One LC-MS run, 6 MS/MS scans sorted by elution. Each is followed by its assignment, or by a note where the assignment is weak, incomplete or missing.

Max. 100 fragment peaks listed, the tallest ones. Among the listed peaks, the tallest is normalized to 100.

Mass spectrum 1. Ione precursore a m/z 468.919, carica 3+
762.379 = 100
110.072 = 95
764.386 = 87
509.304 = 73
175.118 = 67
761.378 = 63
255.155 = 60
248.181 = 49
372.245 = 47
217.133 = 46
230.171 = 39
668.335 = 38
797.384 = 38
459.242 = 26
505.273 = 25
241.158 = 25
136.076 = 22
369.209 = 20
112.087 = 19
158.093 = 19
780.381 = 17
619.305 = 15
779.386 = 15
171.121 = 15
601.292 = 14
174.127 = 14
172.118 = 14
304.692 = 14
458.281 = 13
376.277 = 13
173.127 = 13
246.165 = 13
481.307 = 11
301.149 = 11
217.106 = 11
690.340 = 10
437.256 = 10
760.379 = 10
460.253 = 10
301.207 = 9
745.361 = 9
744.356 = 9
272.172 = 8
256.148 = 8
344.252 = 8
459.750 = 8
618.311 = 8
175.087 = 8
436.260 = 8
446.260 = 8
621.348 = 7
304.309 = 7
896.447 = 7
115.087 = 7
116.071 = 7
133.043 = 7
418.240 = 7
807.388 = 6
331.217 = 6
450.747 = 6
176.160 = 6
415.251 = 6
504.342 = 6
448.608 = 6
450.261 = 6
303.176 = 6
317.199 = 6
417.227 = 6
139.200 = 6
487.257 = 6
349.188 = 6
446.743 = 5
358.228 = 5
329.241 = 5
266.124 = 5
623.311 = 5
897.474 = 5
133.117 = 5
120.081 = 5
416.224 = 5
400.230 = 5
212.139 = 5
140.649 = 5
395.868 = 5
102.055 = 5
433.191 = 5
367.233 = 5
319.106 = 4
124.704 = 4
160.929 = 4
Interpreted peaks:
m/z 175.118: y1
m/z 418.240: y4
m/z 505.273: y5
m/z 668.335: y6
m/z 797.384: y7
m/z 896.447: y8
m/z 301.207: b1
m/z 372.245: b2
m/z 509.304: b3
m/z 255.155: b3^2+
m/z 304.692: b4^2+
m/z 369.209: b5^2+
m/z 450.747: b6^2+
m/z 158.093: y1-NH3
m/z 400.230: y4-H2O
m/z 487.257: y5-H2O
m/z 344.252: a2
m/z 481.307: a3
m/z 102.055: imm(E)
m/z 110.072: imm(H)
m/z 112.087: imm(R-NH3)
m/z 136.076: imm(Y)
m/z 230.171: whole tag
Sequence: (tmt)-AAHVEYSTAAR
Chance of being right: 0.99
Modifications: a TMT 6/10/11-plex tag on the N-terminus
Calculated mass: 1403.7360 Da
Matched intensity: 42%
Specificity: one end was not made by the enzyme

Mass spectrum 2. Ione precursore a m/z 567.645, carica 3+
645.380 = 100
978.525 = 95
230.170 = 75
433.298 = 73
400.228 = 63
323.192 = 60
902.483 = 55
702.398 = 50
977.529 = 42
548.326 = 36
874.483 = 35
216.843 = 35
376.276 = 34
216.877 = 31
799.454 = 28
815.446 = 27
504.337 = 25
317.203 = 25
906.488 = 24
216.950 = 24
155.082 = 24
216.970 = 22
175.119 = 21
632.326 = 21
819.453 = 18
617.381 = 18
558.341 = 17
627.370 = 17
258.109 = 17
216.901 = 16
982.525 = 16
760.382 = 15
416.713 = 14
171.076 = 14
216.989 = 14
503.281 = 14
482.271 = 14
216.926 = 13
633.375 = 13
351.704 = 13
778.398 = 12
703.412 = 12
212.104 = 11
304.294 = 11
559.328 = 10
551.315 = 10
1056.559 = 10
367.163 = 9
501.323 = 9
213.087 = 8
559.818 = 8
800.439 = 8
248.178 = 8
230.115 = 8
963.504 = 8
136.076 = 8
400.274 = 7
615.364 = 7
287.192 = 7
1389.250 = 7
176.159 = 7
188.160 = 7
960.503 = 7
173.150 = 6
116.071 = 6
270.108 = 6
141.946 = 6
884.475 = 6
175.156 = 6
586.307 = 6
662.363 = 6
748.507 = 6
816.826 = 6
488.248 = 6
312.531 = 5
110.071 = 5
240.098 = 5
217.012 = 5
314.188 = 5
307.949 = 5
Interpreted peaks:
m/z 376.276: y1
m/z 433.298: y2
m/z 548.326: y3
m/z 323.192: y4^2+
m/z 702.398: y5
m/z 351.704: y5^2+
m/z 799.454: y6
m/z 400.228: y6^2+
m/z 287.192: b1
m/z 400.274: b2
m/z 501.323: b3
m/z 558.341: b4
m/z 645.380: b5
m/z 815.446: b7
m/z 902.483: b8
m/z 1056.559: b10
m/z 314.188: y4-H2O^2+
m/z 627.370: b5-H2O
m/z 884.475: b8-H2O
m/z 617.381: a5
m/z 874.483: a8
m/z 240.098: int GSP(ox)-H2O
m/z 258.109: int GSP(ox)
m/z 270.108: int GPD
m/z 367.163: int PGPD
m/z 230.170: whole tag
Sequence: (tmt)-GLTGSP(ox)GSPGPDGK(tmt)
Chance of being right: 0.70

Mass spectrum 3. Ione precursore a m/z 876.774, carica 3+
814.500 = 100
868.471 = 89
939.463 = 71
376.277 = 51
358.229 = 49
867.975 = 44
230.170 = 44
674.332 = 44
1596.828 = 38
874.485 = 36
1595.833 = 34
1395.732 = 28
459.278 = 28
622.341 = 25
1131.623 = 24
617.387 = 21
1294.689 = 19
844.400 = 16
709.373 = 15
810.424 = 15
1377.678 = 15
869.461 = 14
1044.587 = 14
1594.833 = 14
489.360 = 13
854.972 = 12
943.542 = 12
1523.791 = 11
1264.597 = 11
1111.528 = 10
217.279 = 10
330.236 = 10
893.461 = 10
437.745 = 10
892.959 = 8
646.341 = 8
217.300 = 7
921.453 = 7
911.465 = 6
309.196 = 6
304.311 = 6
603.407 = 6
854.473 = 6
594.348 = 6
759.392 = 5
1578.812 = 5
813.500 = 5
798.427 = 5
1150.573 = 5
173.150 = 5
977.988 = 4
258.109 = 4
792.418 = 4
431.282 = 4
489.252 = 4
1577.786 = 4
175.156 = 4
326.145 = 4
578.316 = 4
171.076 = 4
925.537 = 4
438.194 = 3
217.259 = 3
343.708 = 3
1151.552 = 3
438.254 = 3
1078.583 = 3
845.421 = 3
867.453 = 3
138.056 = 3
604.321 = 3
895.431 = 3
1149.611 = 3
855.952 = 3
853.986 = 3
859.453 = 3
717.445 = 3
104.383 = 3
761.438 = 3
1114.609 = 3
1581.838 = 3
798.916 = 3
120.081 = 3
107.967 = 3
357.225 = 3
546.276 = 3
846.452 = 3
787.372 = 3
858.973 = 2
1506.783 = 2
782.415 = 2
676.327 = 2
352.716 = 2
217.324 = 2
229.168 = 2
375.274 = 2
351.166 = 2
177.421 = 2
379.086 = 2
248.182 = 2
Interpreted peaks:
m/z 376.277: y1
m/z 617.387: y4
m/z 309.196: y4^2+
m/z 352.716: y5^2+
m/z 761.438: y6
m/z 874.485: y7
m/z 437.745: y7^2+
m/z 1078.583: y9
m/z 1149.611: y10
m/z 759.392: y14^2+
m/z 892.959: y17^2+
m/z 921.453: y18^2+
m/z 977.988: y19^2+
m/z 489.252: b3
m/z 546.276: b4
m/z 674.332: b5
m/z 787.372: b6
m/z 844.400: b7
m/z 1111.528: b10
m/z 343.708: y5-H2O^2+
m/z 646.341: a5
m/z 258.109: int P(ox)GS
m/z 120.081: imm(F)
m/z 230.170: whole tag
m/z 893.461: y17^2+ 13C
Sequence: (tmt)-GSDGQP(ox)GPP(ox)GPP(ox)GTAGFP(ox)GSP(ox)GAK(tmt)
Chance of being right: 0.65

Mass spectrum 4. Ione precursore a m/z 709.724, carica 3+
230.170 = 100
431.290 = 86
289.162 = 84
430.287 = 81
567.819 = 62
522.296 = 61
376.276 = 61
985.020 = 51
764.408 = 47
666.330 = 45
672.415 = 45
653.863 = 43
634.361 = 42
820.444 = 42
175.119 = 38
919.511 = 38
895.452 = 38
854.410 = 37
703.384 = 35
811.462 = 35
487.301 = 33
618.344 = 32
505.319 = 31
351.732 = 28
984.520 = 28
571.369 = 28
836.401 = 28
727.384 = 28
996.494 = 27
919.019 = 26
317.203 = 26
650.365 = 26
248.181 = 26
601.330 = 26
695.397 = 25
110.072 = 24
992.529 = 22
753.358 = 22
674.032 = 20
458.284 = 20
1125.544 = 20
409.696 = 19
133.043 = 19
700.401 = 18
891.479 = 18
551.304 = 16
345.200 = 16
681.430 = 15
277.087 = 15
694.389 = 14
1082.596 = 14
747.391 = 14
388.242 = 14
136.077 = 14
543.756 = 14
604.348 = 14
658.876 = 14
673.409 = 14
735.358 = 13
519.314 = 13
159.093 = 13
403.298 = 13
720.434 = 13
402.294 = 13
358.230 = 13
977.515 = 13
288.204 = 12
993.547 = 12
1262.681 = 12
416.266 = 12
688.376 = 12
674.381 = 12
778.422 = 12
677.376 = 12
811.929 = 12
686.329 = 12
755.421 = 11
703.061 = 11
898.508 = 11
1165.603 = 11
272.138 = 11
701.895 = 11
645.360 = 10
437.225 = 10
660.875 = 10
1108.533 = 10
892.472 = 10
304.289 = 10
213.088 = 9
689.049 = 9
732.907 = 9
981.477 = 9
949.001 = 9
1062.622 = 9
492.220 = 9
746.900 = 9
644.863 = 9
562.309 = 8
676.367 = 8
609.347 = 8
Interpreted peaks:
m/z 175.119: y1
m/z 289.162: y2
m/z 686.329: y6
m/z 522.296: y7^2+
m/z 727.384: y11^2+
m/z 345.200: b1
m/z 458.284: b2
m/z 571.369: b3
m/z 672.415: b4
m/z 1082.596: b8
m/z 720.434: b9^2+
m/z 919.019: b13^2+
m/z 272.138: y2-NH3
m/z 317.203: a1
m/z 430.287: a2
m/z 703.061: p-H2O^3+
m/z 703.384: p-NH3^3+
m/z 230.170: whole tag
Sequence: (tmt)-DLLTPPTDK(tmt)PGQDNR via the M+2 peak
Chance of being right: 0.90
Modifications: a TMT 6/10/11-plex tag on the N-terminus and a TMT 6/10/11-plex tag on K9
Calculated mass: 2124.1581 Da
Matched intensity: 28%

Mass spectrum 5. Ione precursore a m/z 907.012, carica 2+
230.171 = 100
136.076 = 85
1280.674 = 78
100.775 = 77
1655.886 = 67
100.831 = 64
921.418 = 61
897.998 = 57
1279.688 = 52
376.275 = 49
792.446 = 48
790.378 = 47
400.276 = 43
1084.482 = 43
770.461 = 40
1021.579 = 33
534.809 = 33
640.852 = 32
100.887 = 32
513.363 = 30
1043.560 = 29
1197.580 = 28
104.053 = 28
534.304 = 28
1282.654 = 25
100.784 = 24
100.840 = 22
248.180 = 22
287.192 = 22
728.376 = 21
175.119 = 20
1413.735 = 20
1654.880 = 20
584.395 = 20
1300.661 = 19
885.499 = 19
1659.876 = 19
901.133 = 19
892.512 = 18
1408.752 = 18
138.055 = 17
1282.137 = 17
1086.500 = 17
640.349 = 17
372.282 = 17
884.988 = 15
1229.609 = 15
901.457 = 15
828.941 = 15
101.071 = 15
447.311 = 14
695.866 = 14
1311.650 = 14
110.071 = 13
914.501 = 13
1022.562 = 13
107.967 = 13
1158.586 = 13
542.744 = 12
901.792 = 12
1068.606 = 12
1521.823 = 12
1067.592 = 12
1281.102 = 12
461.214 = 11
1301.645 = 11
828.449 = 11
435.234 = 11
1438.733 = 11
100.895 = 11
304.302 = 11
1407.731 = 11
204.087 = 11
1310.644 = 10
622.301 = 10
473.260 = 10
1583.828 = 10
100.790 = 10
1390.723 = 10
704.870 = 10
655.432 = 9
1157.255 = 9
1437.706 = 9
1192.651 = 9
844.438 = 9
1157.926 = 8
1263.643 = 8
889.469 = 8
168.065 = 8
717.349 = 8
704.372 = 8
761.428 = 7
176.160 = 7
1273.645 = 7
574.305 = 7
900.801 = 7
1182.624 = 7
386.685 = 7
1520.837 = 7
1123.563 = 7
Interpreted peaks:
m/z 376.275: y1
m/z 447.311: y2
m/z 1021.579: y8
m/z 1158.586: y9
m/z 1229.609: y10
m/z 1300.661: y11
m/z 1413.735: y12
m/z 287.192: b1
m/z 400.276: b2
m/z 513.363: b3
m/z 584.395: b4
m/z 655.432: b5
m/z 792.446: b6
m/z 1282.654: y11-H2O
m/z 372.282: a2
m/z 897.998: p-H2O^2+
m/z 230.171: whole tag
Sequence: (tmt)-GILAADESTGSIAK(tmt) with a sodium ion in place of a proton (+21.982 Da) (unlocalised)
Chance of being right: 0.90

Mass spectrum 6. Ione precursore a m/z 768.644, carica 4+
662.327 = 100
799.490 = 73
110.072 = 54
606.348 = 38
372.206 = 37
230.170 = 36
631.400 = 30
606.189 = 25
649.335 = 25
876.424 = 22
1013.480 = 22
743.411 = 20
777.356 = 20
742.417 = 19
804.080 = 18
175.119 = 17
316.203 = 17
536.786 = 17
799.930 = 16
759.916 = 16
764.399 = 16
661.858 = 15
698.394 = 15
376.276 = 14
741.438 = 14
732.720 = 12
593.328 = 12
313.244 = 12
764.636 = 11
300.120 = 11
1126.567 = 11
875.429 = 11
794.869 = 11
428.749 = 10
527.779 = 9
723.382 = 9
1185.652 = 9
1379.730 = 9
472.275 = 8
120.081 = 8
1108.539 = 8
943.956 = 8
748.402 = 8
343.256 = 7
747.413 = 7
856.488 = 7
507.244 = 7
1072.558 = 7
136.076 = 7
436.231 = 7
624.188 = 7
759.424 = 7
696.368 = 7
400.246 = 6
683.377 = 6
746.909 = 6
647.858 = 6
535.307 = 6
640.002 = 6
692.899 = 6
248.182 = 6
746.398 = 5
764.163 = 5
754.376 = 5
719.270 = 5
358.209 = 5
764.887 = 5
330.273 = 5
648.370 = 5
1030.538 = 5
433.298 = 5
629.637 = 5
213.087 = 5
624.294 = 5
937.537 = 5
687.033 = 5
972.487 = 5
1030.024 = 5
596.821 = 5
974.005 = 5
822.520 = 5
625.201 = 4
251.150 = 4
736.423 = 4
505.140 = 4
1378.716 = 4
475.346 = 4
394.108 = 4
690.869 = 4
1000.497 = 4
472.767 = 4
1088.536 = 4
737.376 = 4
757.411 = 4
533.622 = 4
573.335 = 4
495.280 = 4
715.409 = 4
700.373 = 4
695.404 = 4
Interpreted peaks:
m/z 175.119: y1
m/z 436.231: y3
m/z 662.327: y5
m/z 777.356: y6
m/z 876.424: y7
m/z 1013.480: y8
m/z 507.244: y8^2+
m/z 1126.567: y9
m/z 742.417: y10^2+
m/z 495.280: y10^3+
m/z 799.930: y11^2+
m/z 533.622: y11^3+
m/z 875.429: y12^2+
m/z 943.956: y13^2+
m/z 629.637: y13^3+
m/z 1000.497: y14^2+
m/z 1108.539: y16^2+
m/z 535.307: b3
m/z 606.348: b4
m/z 743.411: b5
m/z 372.206: b5^2+
m/z 856.488: b6
m/z 428.749: b6^2+
m/z 1072.558: b8
m/z 536.786: b8^2+
m/z 1185.652: b9
m/z 593.328: b9^2+
m/z 661.858: b10^2+
m/z 794.869: b12^2+
m/z 649.335: b13^3+
m/z 687.033: b14^3+
m/z 732.720: b15^3+
m/z 804.080: b17^3+
m/z 527.779: b8-H2O^2+
m/z 715.409: a5
m/z 213.087: int DP
m/z 251.150: int HL
m/z 737.376: int C(triox)DK(tmt)L
m/z 110.072: imm(H)
m/z 120.081: imm(F)
m/z 230.170: whole tag
Sequence: (tmt)-GTFAHLSELHC(triox)DK(tmt)LHVDPENFR
Chance of being right: 0.90
Modifications: a TMT 6/10/11-plex tag on the N-terminus, trioxidation on C11 and a TMT 6/10/11-plex tag on K13
Calculated mass: 3070.5336 Da
Matched intensity: 56%

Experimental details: Source species: Rattus norvegicus. Experimental condition: material: adenohypophysis; multiplexed conditions: negative control and GnRH (gonadorelin) treated. Digest: trypsin. Acquisition details: instrument Q Exactive HF, fragmentation HCD.